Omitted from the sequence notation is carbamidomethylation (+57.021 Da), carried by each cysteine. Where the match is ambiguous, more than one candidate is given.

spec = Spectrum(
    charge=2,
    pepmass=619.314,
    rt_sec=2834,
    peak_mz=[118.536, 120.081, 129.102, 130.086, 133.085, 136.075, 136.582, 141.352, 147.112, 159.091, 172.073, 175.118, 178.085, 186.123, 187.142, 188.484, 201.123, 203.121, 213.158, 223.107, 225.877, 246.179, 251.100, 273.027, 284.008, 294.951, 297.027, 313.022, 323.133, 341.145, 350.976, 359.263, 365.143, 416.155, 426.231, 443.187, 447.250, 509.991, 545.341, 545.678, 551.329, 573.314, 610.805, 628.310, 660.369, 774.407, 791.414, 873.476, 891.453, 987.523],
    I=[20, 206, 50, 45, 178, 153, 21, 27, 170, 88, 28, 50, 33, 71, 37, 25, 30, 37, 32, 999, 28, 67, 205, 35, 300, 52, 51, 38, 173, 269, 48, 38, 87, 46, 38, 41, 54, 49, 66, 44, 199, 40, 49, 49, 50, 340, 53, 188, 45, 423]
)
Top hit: SYNVNDWLVK (prob. 0.99)
Taxon: Homo sapiens | Stretches of unproven order: S1-Y2
Fragment assignments: y(1)-H2O 129.102, y(1)-NH3 130.086, immonium Y 136.075, y(1) 147.112, immonium W 159.091, internal LV 213.158, a(2) 223.107, y(2) 246.179, b(2) 251.100, y(3) 359.263, b(3) 365.143, internal NDW 416.155, internal NVND 443.187, y(4) 545.341, y(5) 660.369, y(6) 774.407, y(7) 873.476, y(8) 987.523

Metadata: The sample material stems from Homo sapiens. Tandem mass spectra were obtained by HCD.